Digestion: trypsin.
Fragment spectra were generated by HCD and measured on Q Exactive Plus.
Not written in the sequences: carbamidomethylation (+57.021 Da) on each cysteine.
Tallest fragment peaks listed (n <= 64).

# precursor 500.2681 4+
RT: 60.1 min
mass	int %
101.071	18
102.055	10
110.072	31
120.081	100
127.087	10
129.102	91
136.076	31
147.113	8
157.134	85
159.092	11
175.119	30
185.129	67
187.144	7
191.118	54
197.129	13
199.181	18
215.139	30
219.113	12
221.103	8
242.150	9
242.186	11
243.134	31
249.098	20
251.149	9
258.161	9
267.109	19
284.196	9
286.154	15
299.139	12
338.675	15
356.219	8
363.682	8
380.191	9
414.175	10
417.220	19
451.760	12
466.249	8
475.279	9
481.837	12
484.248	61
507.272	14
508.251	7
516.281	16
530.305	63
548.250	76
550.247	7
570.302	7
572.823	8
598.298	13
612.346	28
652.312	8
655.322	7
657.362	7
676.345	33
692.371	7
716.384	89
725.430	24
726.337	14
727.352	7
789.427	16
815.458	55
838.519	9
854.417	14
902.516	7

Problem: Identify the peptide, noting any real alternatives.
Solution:
* AFEHLQQLELIKPM(ox)ER	0.99

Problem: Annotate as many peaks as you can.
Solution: y1 at 175.119 | y4 at 548.250 | y5 at 676.345 | y5++ at 338.675 | y6 at 789.427 | y7 at 902.516 | y7++ at 451.760 | y8++ at 516.281 | y9++ at 572.823 | b2 at 219.113 | b5 at 598.298 | b6++ at 363.682 | b7 at 854.417 | b8++ at 484.248 | y2-H2O at 286.154 | y5-CH4SO at 612.346 | y6-CH4SO at 725.430 | y7-CH4SO at 838.519 | y8-H2O++ at 507.272 | y11-NH3++ at 692.371 | a2 at 191.118 | a5 at 570.302 | int(LEL) at 356.219 | int(EHL) at 380.191 | int(FEH) at 414.175 | int(EHLQ) at 508.251 | imm Q at 101.071 | imm E at 102.055 | imm H at 110.072 | imm F at 120.081

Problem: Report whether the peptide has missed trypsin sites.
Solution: It has none.

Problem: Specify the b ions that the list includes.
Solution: b2, b5, b6, b7 and b8.

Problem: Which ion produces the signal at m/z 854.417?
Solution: Identity of m/z 854.417: b7 - the first 7 residues (AFEHLQQ), charge 1+.